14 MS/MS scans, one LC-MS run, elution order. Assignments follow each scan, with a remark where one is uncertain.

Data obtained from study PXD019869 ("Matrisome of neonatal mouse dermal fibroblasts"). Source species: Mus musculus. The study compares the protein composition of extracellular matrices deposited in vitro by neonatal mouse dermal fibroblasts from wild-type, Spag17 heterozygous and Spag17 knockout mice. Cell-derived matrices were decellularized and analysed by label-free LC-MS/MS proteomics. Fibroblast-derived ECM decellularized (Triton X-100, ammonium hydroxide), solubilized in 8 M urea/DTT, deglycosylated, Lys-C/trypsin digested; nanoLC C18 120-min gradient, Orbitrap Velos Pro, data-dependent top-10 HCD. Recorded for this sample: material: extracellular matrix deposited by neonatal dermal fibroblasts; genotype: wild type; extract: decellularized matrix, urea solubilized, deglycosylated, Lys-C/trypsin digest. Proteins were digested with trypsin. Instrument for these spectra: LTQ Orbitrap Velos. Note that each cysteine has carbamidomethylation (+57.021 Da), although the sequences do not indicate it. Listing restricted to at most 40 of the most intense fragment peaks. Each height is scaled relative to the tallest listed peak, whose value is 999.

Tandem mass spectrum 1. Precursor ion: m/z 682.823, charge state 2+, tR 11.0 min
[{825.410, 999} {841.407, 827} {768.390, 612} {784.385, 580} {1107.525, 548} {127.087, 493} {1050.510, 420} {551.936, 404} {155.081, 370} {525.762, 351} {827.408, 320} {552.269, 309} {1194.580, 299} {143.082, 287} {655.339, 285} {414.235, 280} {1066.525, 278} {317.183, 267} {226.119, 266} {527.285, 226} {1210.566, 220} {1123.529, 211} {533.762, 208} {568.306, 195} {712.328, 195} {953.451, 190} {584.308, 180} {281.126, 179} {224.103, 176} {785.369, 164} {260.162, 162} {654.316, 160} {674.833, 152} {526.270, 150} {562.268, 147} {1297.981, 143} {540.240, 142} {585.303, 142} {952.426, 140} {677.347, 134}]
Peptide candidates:
* GPSGP[+15.9949]QGPSGP[+15.9949]PGP[+15.9949]K: long shot, 25%
* GPSGP[+15.9949]QGPSGPP[+15.9949]GP[+15.9949]K: long shot, 15%
* GPSGP[+15.9949]QGP[+15.9949]SGPPGP[+15.9949]K: long shot, 15%
* GPSGPQGP[+15.9949]SGP[+15.9949]PGP[+15.9949]K: long shot, 5%
Peak labels (first sequence):
- y9, 825.410
- y8, 768.390
- a2, 127.087
- b2, 155.081
- y4, 414.235
- y11, 1066.525
- y3, 317.183
- y5, 527.285
- y13, 1210.566
- y12, 1123.529
- y11++, 533.762
- y10, 953.451
- y6, 584.308
- b4-H2O, 281.126
- b3-H2O, 224.103
- y2, 260.162
- y14++, 654.316
- y12++, 562.268
- b6, 540.240

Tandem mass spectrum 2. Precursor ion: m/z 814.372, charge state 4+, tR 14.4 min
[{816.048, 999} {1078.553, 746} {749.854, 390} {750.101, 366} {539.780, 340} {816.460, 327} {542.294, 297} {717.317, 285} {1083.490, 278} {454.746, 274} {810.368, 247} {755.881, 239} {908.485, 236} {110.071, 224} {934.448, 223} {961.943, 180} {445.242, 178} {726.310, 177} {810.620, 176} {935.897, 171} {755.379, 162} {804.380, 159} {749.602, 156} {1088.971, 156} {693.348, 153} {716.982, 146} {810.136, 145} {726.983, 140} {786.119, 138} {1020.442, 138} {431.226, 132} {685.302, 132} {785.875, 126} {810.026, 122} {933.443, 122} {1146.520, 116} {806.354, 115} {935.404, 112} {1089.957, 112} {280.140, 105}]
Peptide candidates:
* DGSP[+15.9949]GGKGDRGENGSP[+15.9949]GAP[+15.9949]GAP[+15.9949]GHP[+15.9949]GPP[+15.9949]GPVGPSGK: long shot, 35%
Peak labels:
- y12, 1078.553
- y33++++ 13C, 749.854
- y33++++ 13C2, 750.101
- y12++, 539.780
- y10++, 454.746
- y10, 908.485
- imm H, 110.071
- y21++, 934.448
- y5, 445.242
- b24+++, 726.310
- y33++++, 749.602
- b24++, 1088.971
- y15++, 693.348
- b23++, 1020.442
- b21++, 935.404

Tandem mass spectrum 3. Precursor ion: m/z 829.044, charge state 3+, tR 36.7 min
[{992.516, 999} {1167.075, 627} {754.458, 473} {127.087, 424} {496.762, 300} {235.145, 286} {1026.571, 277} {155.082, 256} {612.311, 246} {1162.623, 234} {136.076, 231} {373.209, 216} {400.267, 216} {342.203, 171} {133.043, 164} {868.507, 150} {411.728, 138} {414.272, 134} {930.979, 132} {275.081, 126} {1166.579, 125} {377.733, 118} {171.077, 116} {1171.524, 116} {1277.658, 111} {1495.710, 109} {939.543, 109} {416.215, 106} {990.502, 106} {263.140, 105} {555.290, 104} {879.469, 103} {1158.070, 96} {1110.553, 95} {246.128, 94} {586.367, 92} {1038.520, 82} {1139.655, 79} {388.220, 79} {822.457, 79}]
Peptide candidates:
* VYCN[+0.9840]METGETCISANPASVPRK: likely, 65%
* VYCNMETGETCISANPASVPRK isolated at M+1: long shot, 20%
Peak labels (first sequence):
- y7, 754.458
- a2, 235.145
- y10, 1026.571
- imm Y, 136.076
- y3, 400.267
- imm C(cam), 133.043
- y8, 868.507
- y7++, 377.733
- y9, 939.543
- b2, 263.140
- y5, 586.367
- y11, 1139.655

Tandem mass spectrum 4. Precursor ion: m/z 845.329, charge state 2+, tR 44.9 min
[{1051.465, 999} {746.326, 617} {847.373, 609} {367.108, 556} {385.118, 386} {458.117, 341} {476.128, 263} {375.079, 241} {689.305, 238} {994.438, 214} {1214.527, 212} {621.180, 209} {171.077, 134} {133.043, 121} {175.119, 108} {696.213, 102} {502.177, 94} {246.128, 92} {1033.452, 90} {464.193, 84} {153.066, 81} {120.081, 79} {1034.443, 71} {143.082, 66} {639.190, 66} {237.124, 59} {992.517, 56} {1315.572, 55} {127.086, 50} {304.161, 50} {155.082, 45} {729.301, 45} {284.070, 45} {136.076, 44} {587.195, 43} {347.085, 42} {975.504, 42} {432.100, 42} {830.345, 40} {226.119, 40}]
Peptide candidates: unidentified

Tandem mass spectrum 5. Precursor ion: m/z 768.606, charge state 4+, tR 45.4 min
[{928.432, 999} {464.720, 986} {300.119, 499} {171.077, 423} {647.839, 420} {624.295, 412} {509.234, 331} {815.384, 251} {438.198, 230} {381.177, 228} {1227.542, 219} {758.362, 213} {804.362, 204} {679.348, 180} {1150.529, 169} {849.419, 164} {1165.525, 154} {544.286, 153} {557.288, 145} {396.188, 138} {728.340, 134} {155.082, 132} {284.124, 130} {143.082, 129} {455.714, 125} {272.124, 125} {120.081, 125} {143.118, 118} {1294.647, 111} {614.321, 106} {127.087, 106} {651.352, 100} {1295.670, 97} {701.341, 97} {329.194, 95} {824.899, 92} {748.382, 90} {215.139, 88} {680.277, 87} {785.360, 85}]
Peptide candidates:
* GP[+15.9949]P[+15.9949]GPAGAPGPQGFQGNPGEP[+15.9949]GEP[+15.9949]GVSGPMGPR: long shot, 15%
* GP[+15.9949]P[+15.9949]GPAGAPGPQGFQGNP[+15.9949]GEPGEP[+15.9949]GVSGPMGPR: long shot, 10%
* GP[+15.9949]P[+15.9949]GPAGAP[+15.9949]GPQGFQGNPGEPGEP[+15.9949]GVSGPMGPR: long shot, 5%
Peak labels (first sequence):
- internal GEP[+15.9949], 300.119
- b2, 171.077
- b6, 509.234
- b5, 438.198
- internal P[+15.9949]P[+15.9949]GP, 381.177
- y5, 557.288
- internal P[+15.9949]GPAG, 396.188
- b3, 284.124
- a2, 143.082
- imm F, 120.081
- y7, 701.341
- y3, 329.194

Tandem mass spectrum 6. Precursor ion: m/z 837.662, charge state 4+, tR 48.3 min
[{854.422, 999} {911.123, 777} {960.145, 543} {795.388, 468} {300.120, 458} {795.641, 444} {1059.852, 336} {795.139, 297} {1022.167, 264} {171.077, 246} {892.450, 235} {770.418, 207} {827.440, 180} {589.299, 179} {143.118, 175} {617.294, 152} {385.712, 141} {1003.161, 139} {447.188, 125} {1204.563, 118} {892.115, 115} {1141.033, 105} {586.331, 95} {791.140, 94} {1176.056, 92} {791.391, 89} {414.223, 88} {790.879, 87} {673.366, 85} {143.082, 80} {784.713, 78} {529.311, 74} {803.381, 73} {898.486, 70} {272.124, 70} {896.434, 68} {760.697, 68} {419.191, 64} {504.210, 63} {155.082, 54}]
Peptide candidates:
* GLP[+15.9949]GEFGLP[+15.9949]GPAGPRGERGTP[+15.9949]GESGAAGPSGPIGSR: long shot, 30%
Peak labels:
- y28+++, 854.422
- y30+++, 911.123
- y31+++, 960.145
- y34++++ 13C, 795.388
- internal P[+15.9949]GE, 300.120
- y34++++ 13C2, 795.641
- y34+++, 1059.852
- y34++++, 795.139
- y33+++, 1022.167
- internal P[+15.9949]G, 171.077
- y29+++ 13C, 892.450
- y8, 770.418
- y9, 827.440
- a6, 589.299
- a2, 143.118
- b6, 617.294
- y8++, 385.712
- y32+++, 1003.161
- internal P[+15.9949]GEF, 447.188
- y29+++, 892.115
- y6, 586.331
- y9++, 414.223
- y7, 673.366
- internal AA, 143.082
- y5, 529.311
- internal GTP[+15.9949], 272.124
- internal P[+15.9949]GEFG, 504.210
- internal GP, 155.082

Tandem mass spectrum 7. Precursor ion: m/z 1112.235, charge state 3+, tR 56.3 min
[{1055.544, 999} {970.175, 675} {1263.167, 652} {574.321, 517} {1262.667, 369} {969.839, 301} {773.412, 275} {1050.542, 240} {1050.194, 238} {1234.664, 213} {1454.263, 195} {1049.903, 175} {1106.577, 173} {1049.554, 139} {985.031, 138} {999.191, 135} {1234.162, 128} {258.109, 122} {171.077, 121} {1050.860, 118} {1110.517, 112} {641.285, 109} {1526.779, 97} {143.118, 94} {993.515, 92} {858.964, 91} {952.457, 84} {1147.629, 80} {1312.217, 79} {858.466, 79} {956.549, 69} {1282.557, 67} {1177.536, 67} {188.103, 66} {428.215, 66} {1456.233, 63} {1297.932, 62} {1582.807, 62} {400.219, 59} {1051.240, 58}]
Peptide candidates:
* GLP[+15.9949]GSP[+15.9949]GNVGPSGKEGPVGLP[+15.9949]GIDGRP[+15.9949]GPIGPAGPR: long shot, 30%
Peak labels:
- y34+++, 1055.544
- y12++, 574.321
- y13, 1262.667
- y16++, 773.412
- y26++ 13C, 1234.664
- y31++, 1454.263
- precursor-NH3+++, 1106.577
- y22++, 1049.554
- y21++, 985.031
- y26++, 1234.162
- internal P[+15.9949]GS, 258.109
- a2, 143.118
- y18++ 13C, 858.964
- y12, 1147.629
- y28++, 1312.217
- y18++, 858.466
- b5, 428.215
- y34++, 1582.807
- a5, 400.219

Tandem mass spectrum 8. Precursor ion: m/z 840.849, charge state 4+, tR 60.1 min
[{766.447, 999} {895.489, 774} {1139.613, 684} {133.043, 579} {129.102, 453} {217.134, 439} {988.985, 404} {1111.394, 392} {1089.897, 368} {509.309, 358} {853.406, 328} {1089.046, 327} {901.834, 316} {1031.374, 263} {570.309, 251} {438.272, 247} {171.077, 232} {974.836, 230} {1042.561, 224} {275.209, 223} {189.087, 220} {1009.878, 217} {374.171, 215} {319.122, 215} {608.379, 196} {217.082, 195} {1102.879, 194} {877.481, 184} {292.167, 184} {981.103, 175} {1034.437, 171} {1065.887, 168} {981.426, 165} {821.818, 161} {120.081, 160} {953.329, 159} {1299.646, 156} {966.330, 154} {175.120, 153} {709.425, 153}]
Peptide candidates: no reliable match

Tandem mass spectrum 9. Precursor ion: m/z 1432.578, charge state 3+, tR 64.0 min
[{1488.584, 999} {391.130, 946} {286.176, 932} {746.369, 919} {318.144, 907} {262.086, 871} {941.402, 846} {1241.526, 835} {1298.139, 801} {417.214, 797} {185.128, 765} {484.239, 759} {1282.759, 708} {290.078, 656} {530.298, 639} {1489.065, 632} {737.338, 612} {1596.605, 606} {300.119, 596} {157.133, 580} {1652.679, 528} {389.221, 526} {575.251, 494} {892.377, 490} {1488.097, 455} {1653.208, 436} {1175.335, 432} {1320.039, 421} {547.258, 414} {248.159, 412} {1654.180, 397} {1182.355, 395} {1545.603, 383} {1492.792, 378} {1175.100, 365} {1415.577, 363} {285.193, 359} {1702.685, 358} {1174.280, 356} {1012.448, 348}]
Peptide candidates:
* ALTCEPGYVLTDGECTDVDECVTGTHN[+0.9840]CQAGFSCQNTK: toss-up, 50%
* ALTCEPGYVLTDGECTDVDECVTGTHNCQ[+0.9840]AGFSCQNTK: long shot, 35%
Peak labels (first sequence):
- y26++, 1488.584
- internal TCE, 391.130
- b3, 286.176
- internal PGY, 318.144
- y8, 941.402
- internal PGYV, 417.214
- b2, 185.128
- internal PGYVL, 530.298
- y6, 737.338
- y28++, 1596.605
- a2, 157.133
- b5, 575.251
- b8, 892.377
- y2, 248.159
- y12, 1415.577
- y30++, 1702.685
- y9, 1012.448

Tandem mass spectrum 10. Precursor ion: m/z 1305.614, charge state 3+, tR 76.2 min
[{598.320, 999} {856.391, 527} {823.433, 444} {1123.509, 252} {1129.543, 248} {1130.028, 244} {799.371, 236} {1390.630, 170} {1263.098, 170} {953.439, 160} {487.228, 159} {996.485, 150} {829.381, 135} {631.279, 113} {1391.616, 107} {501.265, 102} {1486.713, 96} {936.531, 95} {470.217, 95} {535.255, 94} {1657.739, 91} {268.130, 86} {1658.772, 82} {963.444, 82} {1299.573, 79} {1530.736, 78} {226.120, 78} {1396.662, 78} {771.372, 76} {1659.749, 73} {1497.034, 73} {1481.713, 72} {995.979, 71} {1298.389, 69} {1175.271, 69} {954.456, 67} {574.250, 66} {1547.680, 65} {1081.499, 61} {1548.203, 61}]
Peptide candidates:
* GRTGDSGPAGPP[+15.9949]GPP[+15.9949]GP[+15.9949]PGP[+15.9949]PGPPSGGYDFSFLPQPPQEK: long shot, 10%
* GRTGDSGPAGPP[+15.9949]GP[+15.9949]PGP[+15.9949]PGPP[+15.9949]GPPSGGYDFSFLPQPPQEK: long shot, 10%
* GRTGDSGPAGPP[+15.9949]GP[+15.9949]PGPP[+15.9949]GP[+15.9949]PGPPSGGYDFSFLPQPPQEK: long shot, 10%
Peak labels (first sequence):
- y5, 598.320
- b10, 856.391
- y7, 823.433
- b13, 1123.509
- y21++, 1129.543
- b9, 799.371
- b16, 1390.630
- y24++, 1263.098
- b11, 953.439
- b5, 487.228
- y18++ 13C, 996.485
- b19++, 829.381
- b7, 631.279
- y4, 501.265
- y8, 936.531
- b19, 1657.739
- internal GPP[+15.9949], 268.130
- b29++, 1299.573
- internal PQ, 226.120
- y27++, 1396.662
- a9, 771.372
- y29++, 1481.713
- y18++, 995.979
- b6, 574.250

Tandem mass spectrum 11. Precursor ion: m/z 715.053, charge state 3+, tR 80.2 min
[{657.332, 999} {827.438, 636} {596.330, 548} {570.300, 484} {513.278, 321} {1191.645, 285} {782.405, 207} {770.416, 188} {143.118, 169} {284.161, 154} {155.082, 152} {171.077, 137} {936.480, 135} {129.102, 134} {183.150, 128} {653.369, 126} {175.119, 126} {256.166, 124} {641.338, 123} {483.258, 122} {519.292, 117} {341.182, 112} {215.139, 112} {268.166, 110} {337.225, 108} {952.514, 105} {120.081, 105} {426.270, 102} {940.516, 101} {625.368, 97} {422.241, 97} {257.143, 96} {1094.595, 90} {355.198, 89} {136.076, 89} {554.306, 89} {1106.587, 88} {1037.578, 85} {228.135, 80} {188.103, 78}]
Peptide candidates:
* GLP[+15.9949]GIAGALGEPGPLGISGPP[+15.9949]GAR: likely, 65%
Peak labels:
- y7, 657.332
- y9, 827.438
- y13++, 596.330
- y6, 570.300
- y5, 513.278
- y13, 1191.645
- y8, 770.416
- a2, 143.118
- b3, 284.161
- internal PG, 155.082
- internal P[+15.9949]G, 171.077
- b8, 653.369
- y1, 175.119
- a3, 256.166
- internal P[+15.9949]GIAGA, 483.258
- y11++, 519.292
- b4, 341.182
- internal GPL, 268.166
- b11, 952.514
- y10, 940.516
- a8, 625.368
- internal PGPLG, 422.241
- y5++, 257.143
- y12, 1094.595
- internal P[+15.9949]GIA, 355.198
- b13, 1106.587
- y11, 1037.578

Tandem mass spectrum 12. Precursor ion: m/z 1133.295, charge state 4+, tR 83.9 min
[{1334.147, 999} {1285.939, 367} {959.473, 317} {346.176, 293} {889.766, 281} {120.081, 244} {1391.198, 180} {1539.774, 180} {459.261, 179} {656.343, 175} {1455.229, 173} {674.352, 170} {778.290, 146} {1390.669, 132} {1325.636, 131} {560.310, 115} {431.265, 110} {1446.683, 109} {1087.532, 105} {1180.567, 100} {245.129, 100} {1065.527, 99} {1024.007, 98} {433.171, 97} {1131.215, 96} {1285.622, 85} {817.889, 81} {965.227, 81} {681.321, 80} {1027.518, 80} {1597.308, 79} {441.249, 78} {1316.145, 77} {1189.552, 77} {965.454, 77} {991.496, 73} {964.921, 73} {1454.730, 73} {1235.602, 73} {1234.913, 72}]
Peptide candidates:
* TPFITNPGYDTEN[+0.9840]GIQLPGTTHQQPSVGQQMIFEEHGFRR isolated at M+1: very likely, 90%
Peak labels:
- y23++, 1334.147
- y34+++, 1285.939
- y16++, 959.473
- b3, 346.176
- y23+++, 889.766
- imm F, 120.081
- y27++, 1539.774
- b4, 459.261
- b6-H2O, 656.343
- y25++ 13C, 1455.229
- b6, 674.352
- y23-NH3++, 1325.636
- b5, 560.310
- a4, 431.265
- y18++, 1087.532
- internal PF, 245.129
- internal PGYD, 433.171
- y22++, 1285.622
- y13++, 817.889
- b4-H2O, 441.249
- b11-H2O, 1189.552
- b9, 991.496
- y25++, 1454.730

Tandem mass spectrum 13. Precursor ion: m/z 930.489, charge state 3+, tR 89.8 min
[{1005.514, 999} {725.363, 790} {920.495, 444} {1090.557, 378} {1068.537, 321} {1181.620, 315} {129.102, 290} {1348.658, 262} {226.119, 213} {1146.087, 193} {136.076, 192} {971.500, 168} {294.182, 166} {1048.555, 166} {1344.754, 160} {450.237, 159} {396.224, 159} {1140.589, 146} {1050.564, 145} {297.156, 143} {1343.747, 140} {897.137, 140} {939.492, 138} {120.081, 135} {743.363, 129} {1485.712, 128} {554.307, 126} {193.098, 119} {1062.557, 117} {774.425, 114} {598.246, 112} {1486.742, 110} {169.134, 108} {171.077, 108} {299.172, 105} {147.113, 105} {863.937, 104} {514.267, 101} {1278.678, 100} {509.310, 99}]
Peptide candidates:
* VPQAIHQLYLDSNKIETIPNGYFK isolated at M+1: very likely, 85%
* VPQAIHQLYLDSN[+0.9840]KIETIPNGYFK: long shot, 15%
Peak labels (first sequence):
- y6, 725.363
- y9, 1068.537
- y10, 1181.620
- y1-H2O, 129.102
- imm Y, 136.076
- y2, 294.182
- b4, 396.224
- y19++, 1140.589
- b9, 1050.564
- internal PQA, 297.156
- y23+++, 897.137
- y8, 939.492
- imm F, 120.081
- b7, 774.425
- a2, 169.134
- y1, 147.113
- y4, 514.267
- b11, 1278.678
- b5, 509.310

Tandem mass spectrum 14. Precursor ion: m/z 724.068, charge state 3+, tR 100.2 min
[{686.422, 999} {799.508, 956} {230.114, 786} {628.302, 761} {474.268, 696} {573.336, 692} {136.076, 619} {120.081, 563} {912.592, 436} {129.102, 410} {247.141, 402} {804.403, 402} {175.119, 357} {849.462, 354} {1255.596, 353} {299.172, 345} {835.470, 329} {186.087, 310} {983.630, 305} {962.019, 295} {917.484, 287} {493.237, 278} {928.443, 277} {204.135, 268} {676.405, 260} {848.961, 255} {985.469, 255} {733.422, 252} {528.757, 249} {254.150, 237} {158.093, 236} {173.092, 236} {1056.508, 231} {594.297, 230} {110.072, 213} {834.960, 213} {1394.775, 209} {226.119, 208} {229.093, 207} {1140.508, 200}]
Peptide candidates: no reliable match